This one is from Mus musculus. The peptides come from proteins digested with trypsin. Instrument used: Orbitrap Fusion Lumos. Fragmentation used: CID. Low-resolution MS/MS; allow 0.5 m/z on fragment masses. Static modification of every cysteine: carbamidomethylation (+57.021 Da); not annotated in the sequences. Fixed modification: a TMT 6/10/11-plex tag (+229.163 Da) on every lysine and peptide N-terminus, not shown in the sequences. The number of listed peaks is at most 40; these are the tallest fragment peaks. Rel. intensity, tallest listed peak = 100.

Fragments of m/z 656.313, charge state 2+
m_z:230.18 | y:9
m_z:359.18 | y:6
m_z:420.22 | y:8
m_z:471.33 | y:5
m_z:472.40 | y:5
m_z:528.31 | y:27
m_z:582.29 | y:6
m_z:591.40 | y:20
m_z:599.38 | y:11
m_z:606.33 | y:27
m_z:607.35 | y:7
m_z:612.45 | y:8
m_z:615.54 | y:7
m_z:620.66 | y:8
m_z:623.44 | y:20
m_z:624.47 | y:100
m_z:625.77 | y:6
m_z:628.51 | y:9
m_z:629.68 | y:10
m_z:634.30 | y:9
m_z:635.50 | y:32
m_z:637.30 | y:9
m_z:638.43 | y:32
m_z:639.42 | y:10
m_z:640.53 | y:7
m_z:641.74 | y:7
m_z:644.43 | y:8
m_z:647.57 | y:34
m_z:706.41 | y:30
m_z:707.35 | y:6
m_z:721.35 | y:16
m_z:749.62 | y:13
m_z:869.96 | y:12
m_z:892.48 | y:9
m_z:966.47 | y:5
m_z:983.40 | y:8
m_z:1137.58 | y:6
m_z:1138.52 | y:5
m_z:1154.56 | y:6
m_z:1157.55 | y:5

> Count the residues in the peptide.
The peptide has 9 residues.

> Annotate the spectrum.
  420.22 y3
  606.33 y5
  721.35 y6
  983.40 y8
  591.40 b3
  706.41 b4
  892.48 b6
  1137.58 b8
  966.47 y8-NH3
  647.57 p-H2O^2
  607.35 y5 M+1
  707.35 b4 M+1
  1138.52 b8 M+1

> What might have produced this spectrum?
VFDDGEMNR (high, 98%)

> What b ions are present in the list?
b3, b4, b6 and b8.

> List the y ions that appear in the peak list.
y3, y5, y6 and y8.

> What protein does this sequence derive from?
Diacylglycerol kinase alpha (Dgka, O88673), residues 33 to 41.